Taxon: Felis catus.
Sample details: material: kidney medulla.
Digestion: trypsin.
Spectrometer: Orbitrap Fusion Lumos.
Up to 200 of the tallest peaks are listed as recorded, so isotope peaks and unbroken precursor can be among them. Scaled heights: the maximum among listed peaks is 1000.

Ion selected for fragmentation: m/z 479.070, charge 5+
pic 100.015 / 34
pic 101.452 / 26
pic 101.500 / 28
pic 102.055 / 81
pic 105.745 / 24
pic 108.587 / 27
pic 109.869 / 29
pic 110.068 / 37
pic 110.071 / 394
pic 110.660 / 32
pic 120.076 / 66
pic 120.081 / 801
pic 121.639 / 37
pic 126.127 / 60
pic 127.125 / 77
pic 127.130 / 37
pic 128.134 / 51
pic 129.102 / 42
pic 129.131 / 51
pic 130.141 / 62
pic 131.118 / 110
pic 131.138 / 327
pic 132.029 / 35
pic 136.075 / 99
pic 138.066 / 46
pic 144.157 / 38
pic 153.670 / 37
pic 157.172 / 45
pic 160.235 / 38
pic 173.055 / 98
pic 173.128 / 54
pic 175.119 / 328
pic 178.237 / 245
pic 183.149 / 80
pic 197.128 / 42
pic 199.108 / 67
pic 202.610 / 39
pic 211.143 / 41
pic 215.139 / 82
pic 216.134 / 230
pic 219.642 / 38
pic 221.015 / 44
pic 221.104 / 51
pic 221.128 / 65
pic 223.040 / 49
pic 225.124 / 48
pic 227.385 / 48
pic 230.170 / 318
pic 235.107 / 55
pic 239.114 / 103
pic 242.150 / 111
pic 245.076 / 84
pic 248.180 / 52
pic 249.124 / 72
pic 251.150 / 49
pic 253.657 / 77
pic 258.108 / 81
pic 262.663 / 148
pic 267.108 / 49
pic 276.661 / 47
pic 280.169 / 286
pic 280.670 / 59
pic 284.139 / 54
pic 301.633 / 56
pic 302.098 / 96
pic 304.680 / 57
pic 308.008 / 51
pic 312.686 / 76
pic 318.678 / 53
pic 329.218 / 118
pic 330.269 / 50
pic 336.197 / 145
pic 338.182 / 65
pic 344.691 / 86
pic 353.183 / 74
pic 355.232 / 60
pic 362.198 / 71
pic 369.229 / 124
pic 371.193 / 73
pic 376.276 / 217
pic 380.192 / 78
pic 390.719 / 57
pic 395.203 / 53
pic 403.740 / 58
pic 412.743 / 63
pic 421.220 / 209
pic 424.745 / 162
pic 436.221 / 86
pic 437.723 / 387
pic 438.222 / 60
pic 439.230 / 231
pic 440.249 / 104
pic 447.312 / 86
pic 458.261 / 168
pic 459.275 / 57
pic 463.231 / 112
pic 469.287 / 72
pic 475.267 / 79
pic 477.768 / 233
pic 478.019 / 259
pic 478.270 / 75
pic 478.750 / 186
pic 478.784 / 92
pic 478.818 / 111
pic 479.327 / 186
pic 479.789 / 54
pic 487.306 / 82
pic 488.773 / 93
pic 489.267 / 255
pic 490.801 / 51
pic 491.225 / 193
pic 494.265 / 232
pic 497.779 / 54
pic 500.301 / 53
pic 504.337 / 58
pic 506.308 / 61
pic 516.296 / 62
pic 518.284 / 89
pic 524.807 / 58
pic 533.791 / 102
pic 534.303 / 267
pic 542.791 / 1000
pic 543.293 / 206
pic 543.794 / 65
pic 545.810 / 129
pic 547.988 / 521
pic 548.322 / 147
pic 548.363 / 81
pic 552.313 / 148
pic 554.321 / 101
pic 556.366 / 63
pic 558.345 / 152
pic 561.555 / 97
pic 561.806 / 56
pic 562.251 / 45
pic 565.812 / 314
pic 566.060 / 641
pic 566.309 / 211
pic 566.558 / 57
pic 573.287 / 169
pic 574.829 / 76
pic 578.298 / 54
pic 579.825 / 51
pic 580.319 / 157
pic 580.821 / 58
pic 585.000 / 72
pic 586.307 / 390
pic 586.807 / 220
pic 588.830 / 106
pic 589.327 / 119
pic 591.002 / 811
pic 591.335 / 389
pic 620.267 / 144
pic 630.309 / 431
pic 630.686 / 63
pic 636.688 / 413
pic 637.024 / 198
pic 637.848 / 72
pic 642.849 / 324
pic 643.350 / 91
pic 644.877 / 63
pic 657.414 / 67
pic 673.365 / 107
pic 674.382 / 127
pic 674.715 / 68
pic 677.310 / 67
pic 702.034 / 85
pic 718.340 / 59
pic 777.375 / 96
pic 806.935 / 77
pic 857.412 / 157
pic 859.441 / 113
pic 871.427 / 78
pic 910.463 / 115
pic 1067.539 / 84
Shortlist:
1. LQELHEK[+229.1629]LSPLGEELRDR | confident
Chemical formula: C101[13C]4H176N29[15N]O33 | Share of listed intensity explained: 40% | Bonds covered: 13 of 17 | Source protein: Apolipoprotein A-I (APOA1, A0ABI7YH13) | Position in protein: 207-224 | Species: Felis catus | Observed mass: 2390.314 Da
Fragment matches: 102.055: imm. E, 110.071: imm. H, 126.127: reporter, 127.125: reporter, 127.130: reporter, 128.134: reporter, 129.131: reporter, 130.141: reporter, 131.138: reporter, 175.119: y1, 225.124: b2-NH3, 230.170: cleaved tag, 242.150: b2, 280.169: y4²⁺, 280.670: y4²⁺ iso1, 344.691: y5²⁺, 353.183: b3-H2O, 362.198: y9³⁺, 371.193: b3, 380.192: int. ELH, 437.723: y7²⁺, 438.222: y7²⁺ iso1, 494.265: y8²⁺, 533.791: y9-H2O²⁺, 542.791: y9²⁺, 543.293: y9²⁺ iso1, 543.794: y9²⁺ iso2, 545.810: b7-NH3²⁺, 547.988: y12³⁺, 548.322: y12³⁺ iso1, 554.321: b7²⁺, 586.307: y10²⁺, 586.807: y10²⁺ iso1, 591.002: y13³⁺, 591.335: y13³⁺ iso1, 636.688: y14³⁺, 637.024: y14³⁺ iso1, 642.849: y11²⁺, 643.350: y11²⁺ iso1, 674.382: y15³⁺, 674.715: y15³⁺ iso1, 857.412: y7-NH3, 1067.539: y9-NH3